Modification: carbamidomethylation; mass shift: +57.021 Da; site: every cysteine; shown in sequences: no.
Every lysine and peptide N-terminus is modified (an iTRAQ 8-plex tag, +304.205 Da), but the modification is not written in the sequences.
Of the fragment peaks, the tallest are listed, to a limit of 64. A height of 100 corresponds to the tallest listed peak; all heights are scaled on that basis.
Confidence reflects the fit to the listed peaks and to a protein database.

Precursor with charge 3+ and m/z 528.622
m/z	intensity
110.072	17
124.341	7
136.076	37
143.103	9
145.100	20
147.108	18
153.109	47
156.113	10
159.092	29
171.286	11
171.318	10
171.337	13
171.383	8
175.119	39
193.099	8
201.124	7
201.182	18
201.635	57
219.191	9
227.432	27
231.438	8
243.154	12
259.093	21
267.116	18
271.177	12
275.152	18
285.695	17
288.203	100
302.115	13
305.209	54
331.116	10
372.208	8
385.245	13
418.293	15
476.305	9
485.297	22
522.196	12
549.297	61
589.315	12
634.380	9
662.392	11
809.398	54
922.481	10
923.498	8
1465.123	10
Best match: PM[Oxidation]ILGYWDIR
Certainty: almost certain
Mods: oxidation on M2
Chemical formula: C67[13C]7H114N17[15N]O18S
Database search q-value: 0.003
Taxon: Capra hircus
Order not fixed by the main ion series: P1-M2, G5-Y6, W7-D8
Fragment ions: 136.076 (Y immonium) | 159.092 (W immonium) | 175.119 (y1+) | 271.177 (y2-NH3+) | 288.203 (y2+) | 549.297 (b2+) | 589.315 (y4+) | 634.380 (a3+) | 662.392 (b3+) | 809.398 (y6+) | 922.481 (y7+)

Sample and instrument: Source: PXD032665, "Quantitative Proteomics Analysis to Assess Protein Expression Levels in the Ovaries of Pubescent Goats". The sample was prepared from Capra hircus. Conditions of this sample: strain: Anhui white goat; material: ovary; itraq mix: prepubertal and pubertal ovaries. Digestion of the proteins employed trypsin. The data come from Q Exactive HF.